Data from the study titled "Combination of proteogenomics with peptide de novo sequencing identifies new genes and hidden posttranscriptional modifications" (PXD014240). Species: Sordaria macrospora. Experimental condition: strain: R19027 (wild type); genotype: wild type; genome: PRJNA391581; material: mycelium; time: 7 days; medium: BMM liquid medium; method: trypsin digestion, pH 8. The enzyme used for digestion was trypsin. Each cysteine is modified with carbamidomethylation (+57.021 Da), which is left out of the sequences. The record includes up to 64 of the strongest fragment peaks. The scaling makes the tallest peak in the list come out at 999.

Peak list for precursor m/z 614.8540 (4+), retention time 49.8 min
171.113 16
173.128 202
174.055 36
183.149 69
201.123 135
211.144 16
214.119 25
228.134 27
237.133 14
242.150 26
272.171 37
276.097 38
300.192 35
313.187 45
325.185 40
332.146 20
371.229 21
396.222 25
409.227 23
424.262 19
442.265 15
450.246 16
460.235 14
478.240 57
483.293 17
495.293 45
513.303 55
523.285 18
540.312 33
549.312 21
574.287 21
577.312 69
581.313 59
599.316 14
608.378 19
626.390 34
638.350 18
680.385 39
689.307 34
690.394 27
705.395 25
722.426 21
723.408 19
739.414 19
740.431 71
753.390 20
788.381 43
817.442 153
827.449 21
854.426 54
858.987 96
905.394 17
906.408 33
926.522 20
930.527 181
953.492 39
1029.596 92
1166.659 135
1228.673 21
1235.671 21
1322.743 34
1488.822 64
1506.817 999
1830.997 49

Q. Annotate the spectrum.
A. 272.17 (y2), 409.23 (y3), 581.31 (y5), 680.39 (y6), 817.44 (y7), 930.53 (y8), 1029.60 (y9), 1166.66 (y10), 1322.74 (y12), 705.40 (y13^2), 1506.82 (y14), 858.99 (y16^2), 1831.00 (y17), 201.12 (b2), 300.19 (b3), 371.23 (b4), 442.27 (b5), 513.30 (b6), 626.39 (b7), 740.43 (b8), 1488.82 (y14-H2O), 495.29 (b6-H2O), 608.38 (b7-H2O), 722.43 (b8-H2O), 723.41 (b8-NH3), 173.13 (a2), 171.11 (internal VA), 183.15 (internal PI-CO), 211.14 (internal PI), 214.12 (internal AAA), 228.13 (internal LN), 237.13 (internal VH), 242.15 (internal VAA), 313.19 (internal VAAA), 325.19 (internal LNP), 396.22 (internal ALNP), 478.24 (internal PSGVH), 577.31 (internal PSGVHV)

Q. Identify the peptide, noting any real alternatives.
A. TVVAAALNPIPSGVHVIHVTAHPR, probability 99%

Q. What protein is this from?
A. Alpha-aminoadipate reductase (SMACR_01210, A0A8S8ZNX2), residues 1006 to 1029.

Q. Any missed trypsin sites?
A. No missed cleavages.